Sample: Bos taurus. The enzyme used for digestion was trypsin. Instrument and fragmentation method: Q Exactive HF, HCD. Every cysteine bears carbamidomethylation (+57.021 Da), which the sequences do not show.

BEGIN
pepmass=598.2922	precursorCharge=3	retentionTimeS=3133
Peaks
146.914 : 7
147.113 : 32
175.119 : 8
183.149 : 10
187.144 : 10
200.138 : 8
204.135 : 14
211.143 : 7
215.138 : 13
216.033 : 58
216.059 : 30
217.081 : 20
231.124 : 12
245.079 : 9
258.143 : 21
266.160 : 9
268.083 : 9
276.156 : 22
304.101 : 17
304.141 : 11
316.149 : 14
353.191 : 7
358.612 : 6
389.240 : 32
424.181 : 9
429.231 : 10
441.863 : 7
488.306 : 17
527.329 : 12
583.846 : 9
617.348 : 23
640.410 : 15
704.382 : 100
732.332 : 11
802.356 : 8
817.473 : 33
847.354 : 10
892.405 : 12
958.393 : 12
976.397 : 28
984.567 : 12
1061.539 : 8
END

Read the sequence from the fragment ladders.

Taking the precursor at m/z 598.2922 with its charge of 3+, we get a neutral mass of 1791.855 Da.

y ladder from the C-terminus, baseline water + proton = 19.018:
y1 147.113: +128.095 = K
y2 276.156: +129.043 = E
y3 389.240: +113.084 = L/I
y4 488.306: +99.066 = V
y5 617.348: +129.042 = E
y6 704.382: +87.034 = S
y7 817.473: +113.091 = L/I
y9 1061.539: +244.066 = a gap (could be D + E, in either order)
From the last y ion to the intact peptide (MH+): 731.32 = a stretch that the mass alone does not identify

The b-ion series, read from the N-terminus, with a start of 1.007 (one proton):
b2 266.160: +265.153 = a gap (could be H + K, in either order)
b3 353.191: +87.031 = S
b? 732.332: +379.141 = a stretch that the mass alone does not identify
b? 847.354: +115.022 = D
b? 976.397: +129.043 = E

These singly charged ions give only part of the sequence: {265.153}S{379.141}DELSEVLEK. Leu and Ile weigh the same, so both are written L.

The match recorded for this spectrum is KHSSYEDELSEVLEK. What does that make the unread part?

265.153 Da is KH, whose residues add up to 265.154.
379.141 Da is SYE, whose residues add up to 379.138.
Its calculated mass is 1791.853 Da, and the precursor gives 1791.855.

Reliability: 99%
Fragment matches:
* 704.382 = y6+
* 817.473 = y7+
* 147.113 = y1+
* 389.240 = y3+
* 976.397 = b8+
* 617.348 = y5+
* 276.156 = y2+
* 258.143 = y2-H2O+
* 217.081 = internal-SE
* 488.306 = y4+
* 316.149 = internal-SEV
* 958.393 = b8-H2O+
* 732.332 = b6+
* 847.354 = b7+
* 429.231 = internal-LSEV
* 424.181 = b7++
* 266.160 = b2+
* 245.079 = internal-ED
* 1061.539 = y9+
* 353.191 = b3+